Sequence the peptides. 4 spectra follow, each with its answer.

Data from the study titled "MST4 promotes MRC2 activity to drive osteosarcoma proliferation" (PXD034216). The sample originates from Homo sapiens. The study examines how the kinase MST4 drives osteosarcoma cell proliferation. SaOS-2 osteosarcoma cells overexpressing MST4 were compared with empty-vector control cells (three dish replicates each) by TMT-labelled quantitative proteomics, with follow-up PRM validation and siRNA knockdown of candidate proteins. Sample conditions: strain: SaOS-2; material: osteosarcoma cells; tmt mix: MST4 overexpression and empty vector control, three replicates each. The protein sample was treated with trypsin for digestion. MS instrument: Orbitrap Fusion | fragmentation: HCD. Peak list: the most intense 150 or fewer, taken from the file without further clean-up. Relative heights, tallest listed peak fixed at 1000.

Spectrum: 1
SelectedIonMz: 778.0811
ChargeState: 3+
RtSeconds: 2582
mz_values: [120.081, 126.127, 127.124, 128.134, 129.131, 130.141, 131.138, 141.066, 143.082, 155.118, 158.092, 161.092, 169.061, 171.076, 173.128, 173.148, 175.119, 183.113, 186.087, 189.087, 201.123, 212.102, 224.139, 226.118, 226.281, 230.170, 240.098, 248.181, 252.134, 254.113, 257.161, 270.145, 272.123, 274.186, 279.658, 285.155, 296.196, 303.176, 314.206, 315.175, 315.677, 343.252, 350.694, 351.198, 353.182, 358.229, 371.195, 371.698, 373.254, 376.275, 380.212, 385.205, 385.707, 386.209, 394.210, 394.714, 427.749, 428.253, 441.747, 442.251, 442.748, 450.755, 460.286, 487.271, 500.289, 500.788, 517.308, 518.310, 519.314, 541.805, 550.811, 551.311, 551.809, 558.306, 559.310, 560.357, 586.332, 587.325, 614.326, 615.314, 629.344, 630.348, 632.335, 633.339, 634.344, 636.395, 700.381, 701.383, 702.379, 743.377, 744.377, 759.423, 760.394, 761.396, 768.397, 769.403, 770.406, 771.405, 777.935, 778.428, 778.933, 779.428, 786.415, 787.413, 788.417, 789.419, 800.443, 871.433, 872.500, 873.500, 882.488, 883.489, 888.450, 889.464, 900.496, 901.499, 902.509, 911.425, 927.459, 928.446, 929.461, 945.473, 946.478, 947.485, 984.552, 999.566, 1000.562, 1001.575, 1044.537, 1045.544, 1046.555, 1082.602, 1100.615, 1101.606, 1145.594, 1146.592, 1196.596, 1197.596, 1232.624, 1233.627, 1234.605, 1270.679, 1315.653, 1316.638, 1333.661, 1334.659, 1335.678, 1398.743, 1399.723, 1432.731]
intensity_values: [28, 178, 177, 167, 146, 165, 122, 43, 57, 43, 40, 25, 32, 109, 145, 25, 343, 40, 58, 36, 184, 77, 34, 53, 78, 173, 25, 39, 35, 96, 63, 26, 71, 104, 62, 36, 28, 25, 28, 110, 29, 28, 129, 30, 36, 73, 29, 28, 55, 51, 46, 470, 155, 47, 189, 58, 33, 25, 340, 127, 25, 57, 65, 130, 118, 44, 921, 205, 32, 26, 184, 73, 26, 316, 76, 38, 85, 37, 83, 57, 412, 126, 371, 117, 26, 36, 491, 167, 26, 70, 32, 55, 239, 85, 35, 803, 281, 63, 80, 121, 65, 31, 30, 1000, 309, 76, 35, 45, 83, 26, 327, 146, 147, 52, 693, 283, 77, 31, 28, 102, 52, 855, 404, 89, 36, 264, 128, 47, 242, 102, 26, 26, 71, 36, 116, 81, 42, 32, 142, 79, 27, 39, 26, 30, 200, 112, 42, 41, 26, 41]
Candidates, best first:
  [+229.1629]-QEAAASLVTSTVGQQN[+0.9840]GSVVR, 0.99
Modified residues: a TMT 6/10/11-plex tag on the N-terminus and deamidation on N16
Cleavages seen: 20 of 20
Protein match: Host cell factor 1 (HCFC1, P51610)
Fragment annotation:
126.127 reporter
127.124 reporter
128.134 reporter
129.131 reporter
130.141 reporter
131.138 reporter
143.082 AA internal
158.092 y1-NH3
161.092 TS-CO internal
171.076 TS-H2O internal
173.128 SL-CO internal
175.119 y1
183.113 SL-H2O internal
186.087 GQ internal
189.087 TS internal
201.123 SL internal
230.170 intact tag
254.113 EAA-H2O internal
257.161 y2-NH3
272.123 EAA internal
274.186 y2
285.155 VGQ internal
296.196 LVT-H2O internal
314.206 LVT internal
358.229 b1
373.254 y3
460.286 y4
487.271 b2
517.308 y5
518.310 y5 isotope
519.314 y5 2nd isotope
558.306 b3
559.310 b3 isotope
614.326 y6-H2O
615.314 y6-NH3
629.344 b4
630.348 b4 isotope
632.335 y6
633.339 y6 isotope
634.344 y6 2nd isotope
700.381 b5
701.383 b5 isotope
759.423 a6
760.394 y7
761.396 y7 isotope
769.403 b6-H2O
770.406 b6-H2O isotope
771.405 b6-H2O 2nd isotope
787.413 b6
788.417 b6 isotope
789.419 b6 2nd isotope
871.433 y8-NH3
872.500 a7
873.500 a7 isotope
882.488 b7-H2O
883.489 b7-H2O isotope
888.450 y8
900.496 b7
901.499 b7 isotope
902.509 b7 2nd isotope
927.459 y9-H2O
928.446 y9-NH3
945.473 y9
946.478 y9 isotope
947.485 y9 2nd isotope
999.566 b8
1000.562 b8 isotope
1044.537 y10
1045.544 y10 isotope
1046.555 y10 2nd isotope
1082.602 b9-H2O
1100.615 b9
1145.594 y11
1146.592 y11 isotope
1232.624 y12
1233.627 y12 isotope
1270.679 b11-H2O
1315.653 y13-H2O
1316.638 y13-NH3
1333.661 y13
1334.659 y13 isotope
1432.731 y14

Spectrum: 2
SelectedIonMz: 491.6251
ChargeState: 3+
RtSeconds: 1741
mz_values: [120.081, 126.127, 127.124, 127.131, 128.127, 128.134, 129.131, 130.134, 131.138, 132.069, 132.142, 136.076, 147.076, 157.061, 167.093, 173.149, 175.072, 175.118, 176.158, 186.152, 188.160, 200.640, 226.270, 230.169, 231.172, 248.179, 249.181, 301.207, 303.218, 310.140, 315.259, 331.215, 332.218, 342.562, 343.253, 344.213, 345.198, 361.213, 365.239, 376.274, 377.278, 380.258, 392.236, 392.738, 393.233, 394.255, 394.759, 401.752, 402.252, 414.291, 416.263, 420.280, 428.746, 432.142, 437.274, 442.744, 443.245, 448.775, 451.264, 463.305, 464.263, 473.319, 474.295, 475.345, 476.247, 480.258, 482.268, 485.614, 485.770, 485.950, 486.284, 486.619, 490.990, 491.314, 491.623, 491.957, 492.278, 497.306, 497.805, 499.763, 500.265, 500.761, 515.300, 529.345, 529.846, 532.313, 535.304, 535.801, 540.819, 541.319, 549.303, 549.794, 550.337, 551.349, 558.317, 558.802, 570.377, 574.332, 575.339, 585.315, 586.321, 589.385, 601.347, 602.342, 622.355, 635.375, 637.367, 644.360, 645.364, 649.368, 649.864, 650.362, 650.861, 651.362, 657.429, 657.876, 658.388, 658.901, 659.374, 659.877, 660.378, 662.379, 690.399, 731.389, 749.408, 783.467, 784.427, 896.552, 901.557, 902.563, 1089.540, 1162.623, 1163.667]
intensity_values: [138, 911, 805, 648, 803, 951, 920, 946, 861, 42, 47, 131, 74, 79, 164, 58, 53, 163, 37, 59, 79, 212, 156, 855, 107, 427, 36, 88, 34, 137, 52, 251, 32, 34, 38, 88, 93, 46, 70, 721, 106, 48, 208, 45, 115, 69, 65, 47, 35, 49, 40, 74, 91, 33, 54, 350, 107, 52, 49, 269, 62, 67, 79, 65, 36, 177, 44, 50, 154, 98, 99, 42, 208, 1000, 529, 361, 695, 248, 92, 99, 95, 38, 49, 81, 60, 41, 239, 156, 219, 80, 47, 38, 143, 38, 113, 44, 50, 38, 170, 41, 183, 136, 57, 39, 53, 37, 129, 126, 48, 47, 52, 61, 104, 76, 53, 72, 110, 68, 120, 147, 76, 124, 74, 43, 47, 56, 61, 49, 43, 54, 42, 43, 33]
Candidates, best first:
  [+229.1629]-YSPLH[+57.0215]NVK[+229.1629], 0.90
Modified residues: a TMT 6/10/11-plex tag on the N-terminus, carbamidomethylation on H5 and a TMT 6/10/11-plex tag on K8
Cleavages seen: 7 of 7
Protein match: Prolyl endopeptidase (PREP, P48147)
Fragment annotation:
126.127 reporter
127.124 reporter
127.131 reporter
128.127 reporter
128.134 reporter
129.131 reporter
130.134 reporter
131.138 reporter
132.142 reporter isotope
136.076 imm. Y
230.169 intact tag
231.172 intact tag isotope
365.239 a1
376.274 y1
377.278 y1 isotope
392.236 y4 2+
392.738 y4 2+ isotope
393.233 b1
442.744 b5 2+
443.245 b5 2+ isotope
448.775 y5 2+
475.345 y2
480.258 b2
485.614 parent-H2O 3+
485.950 parent-NH3 3+
486.284 parent-NH3 3+ isotope
486.619 parent-NH3 3+ 2nd isotope
491.623 parent 3+
491.957 parent 3+ isotope
497.306 y6 2+
497.805 y6 2+ isotope
499.763 b6 2+
500.265 b6 2+ isotope
532.313 y7-NH3 2+
540.819 y7 2+
541.319 y7 2+ isotope
549.303 b7 2+
589.385 y3
690.399 b4
783.467 y4
896.552 y5

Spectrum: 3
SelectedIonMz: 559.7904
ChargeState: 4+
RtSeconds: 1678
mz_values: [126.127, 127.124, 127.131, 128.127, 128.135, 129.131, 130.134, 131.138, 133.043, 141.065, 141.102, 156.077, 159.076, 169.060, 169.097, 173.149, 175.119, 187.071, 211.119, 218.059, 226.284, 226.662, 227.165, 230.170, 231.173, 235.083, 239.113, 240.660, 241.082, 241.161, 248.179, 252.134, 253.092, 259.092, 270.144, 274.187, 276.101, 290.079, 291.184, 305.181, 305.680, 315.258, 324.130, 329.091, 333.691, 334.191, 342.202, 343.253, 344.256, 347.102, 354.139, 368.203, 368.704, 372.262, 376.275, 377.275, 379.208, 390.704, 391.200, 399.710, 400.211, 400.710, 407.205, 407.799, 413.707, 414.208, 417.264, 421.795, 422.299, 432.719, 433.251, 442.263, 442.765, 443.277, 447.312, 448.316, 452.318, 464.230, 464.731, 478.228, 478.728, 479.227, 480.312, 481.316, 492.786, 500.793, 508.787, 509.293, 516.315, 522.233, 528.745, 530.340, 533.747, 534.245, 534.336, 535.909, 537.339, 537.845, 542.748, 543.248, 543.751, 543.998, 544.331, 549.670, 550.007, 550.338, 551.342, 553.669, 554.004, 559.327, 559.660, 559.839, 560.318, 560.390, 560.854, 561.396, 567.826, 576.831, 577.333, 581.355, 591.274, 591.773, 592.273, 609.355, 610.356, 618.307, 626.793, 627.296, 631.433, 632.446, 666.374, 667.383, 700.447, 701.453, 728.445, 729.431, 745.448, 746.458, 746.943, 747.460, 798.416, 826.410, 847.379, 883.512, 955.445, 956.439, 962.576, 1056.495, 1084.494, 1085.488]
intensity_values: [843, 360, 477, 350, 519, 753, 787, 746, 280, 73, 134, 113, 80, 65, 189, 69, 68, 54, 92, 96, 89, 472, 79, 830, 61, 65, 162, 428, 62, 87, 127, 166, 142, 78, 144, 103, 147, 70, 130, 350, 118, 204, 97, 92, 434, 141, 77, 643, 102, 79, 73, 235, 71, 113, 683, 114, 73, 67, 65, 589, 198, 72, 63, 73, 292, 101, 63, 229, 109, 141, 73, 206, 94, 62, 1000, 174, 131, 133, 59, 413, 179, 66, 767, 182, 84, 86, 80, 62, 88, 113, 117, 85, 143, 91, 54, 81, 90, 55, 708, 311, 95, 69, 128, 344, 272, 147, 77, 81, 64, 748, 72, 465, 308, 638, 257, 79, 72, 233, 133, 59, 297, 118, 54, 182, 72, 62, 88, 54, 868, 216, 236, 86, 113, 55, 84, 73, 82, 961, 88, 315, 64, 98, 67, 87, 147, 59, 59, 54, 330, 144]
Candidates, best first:
  [+229.1629]-IHEGC[+57.0215]EEPATHN[+0.9840]ALAK[+229.1629], 0.99
Modified residues: a TMT 6/10/11-plex tag on the N-terminus, carbamidomethylation on C5, deamidation on N12 and a TMT 6/10/11-plex tag on K16
Cleavages seen: 14 of 15
Protein match: Clathrin heavy chain 1 (CLTC, Q00610)
Fragment annotation:
126.127 reporter
127.124 reporter
127.131 reporter
128.127 reporter
128.135 reporter
129.131 reporter
130.134 reporter
131.138 reporter
133.043 imm. C(cam)
141.102 PA-CO internal
159.076 EG-CO internal
169.060 EG-H2O internal
169.097 PA internal
187.071 EG internal
211.119 TH-CO internal
218.059 GC[+57.0215] internal
230.170 intact tag
231.173 intact tag isotope
239.113 TH internal
240.660 b2 2+
241.082 EE-H2O internal
241.161 b2 2+ isotope
252.134 PAT-H2O internal
253.092 HN[+0.9840] internal
259.092 EE internal
270.144 PAT internal
290.079 C[+57.0215]E internal
305.181 b3 2+
305.680 b3 2+ isotope
315.258 a1
324.130 HEG internal
329.091 EGC[+57.0215]-H2O internal
333.691 b4 2+
334.191 b4 2+ isotope
343.253 b1
344.256 b1 isotope
347.102 EGC[+57.0215] internal
354.139 THN[+0.9840] internal
376.275 y1
377.275 y1 isotope
407.205 PATH internal
413.707 b5 2+
414.208 b5 2+ isotope
442.263 y6 2+
442.765 y6 2+ isotope
447.312 y2
448.316 y2 isotope
452.318 a2
478.228 b6 2+
478.728 b6 2+ isotope
479.227 b6 2+ 2nd isotope
480.312 b2
481.316 b2 isotope
492.786 y7 2+
522.233 PATHN[+0.9840] internal
533.747 b7-H2O 2+
534.245 b7-H2O 2+ isotope
535.909 b12 3+
542.748 b7 2+
543.248 b7 2+ isotope
543.751 b7 2+ 2nd isotope
567.826 y9-H2O 2+
576.831 y9 2+
577.333 y9 2+ isotope
581.355 a3
591.274 b8 2+
591.773 b8 2+ isotope
592.273 b8 2+ 2nd isotope
609.355 b3
610.356 b3 isotope
626.793 b9 2+
627.296 b9 2+ isotope
631.433 y4
666.374 b4
667.383 b4 isotope
729.431 y5-NH3
746.458 y5
747.460 y5 isotope
798.416 a5
826.410 b5
883.512 y6
955.445 b6
1056.495 a7
1084.494 b7
1085.488 b7 isotope

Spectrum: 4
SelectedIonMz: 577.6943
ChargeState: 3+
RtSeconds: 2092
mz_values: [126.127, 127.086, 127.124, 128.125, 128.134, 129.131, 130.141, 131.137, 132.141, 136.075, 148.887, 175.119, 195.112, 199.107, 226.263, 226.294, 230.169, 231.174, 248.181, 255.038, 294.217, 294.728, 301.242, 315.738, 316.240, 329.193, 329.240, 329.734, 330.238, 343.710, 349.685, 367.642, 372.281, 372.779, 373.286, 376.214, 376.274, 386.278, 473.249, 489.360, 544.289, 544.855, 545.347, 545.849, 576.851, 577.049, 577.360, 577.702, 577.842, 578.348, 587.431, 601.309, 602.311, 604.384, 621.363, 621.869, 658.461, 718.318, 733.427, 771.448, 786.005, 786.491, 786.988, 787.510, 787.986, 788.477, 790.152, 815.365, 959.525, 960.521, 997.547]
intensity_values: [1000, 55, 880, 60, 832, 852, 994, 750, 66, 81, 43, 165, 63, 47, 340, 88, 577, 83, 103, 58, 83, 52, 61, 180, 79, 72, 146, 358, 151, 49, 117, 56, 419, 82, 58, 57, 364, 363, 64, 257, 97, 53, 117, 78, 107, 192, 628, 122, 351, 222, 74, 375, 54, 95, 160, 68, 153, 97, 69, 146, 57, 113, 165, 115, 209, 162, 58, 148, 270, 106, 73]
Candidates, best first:
  [+229.1629]-K[+229.1629]AIPEEDLK[+229.1629] at M+1, 0.99
Modified residues: a TMT 6/10/11-plex tag on the N-terminus, a TMT 6/10/11-plex tag on K1 and a TMT 6/10/11-plex tag on K9
Cleavages seen: 7 of 8
Protein match: Phosphatase and actin regulator 4 (PHACTR4, Q8IZ21)
Fragment annotation:
126.127 reporter
127.124 reporter
128.125 reporter
128.134 reporter
129.131 reporter
130.141 reporter
131.137 reporter
132.141 reporter isotope
230.169 intact tag
231.174 intact tag isotope
294.217 b1 2+
329.734 b2 2+
330.238 b2 2+ isotope
376.274 y1
386.278 b3 2+
489.360 y2
577.360 parent 3+
587.431 b1
604.384 y3
621.363 b7 2+
621.869 b7 2+ isotope
658.461 b2
733.427 y4
959.525 y6
960.521 y6 isotope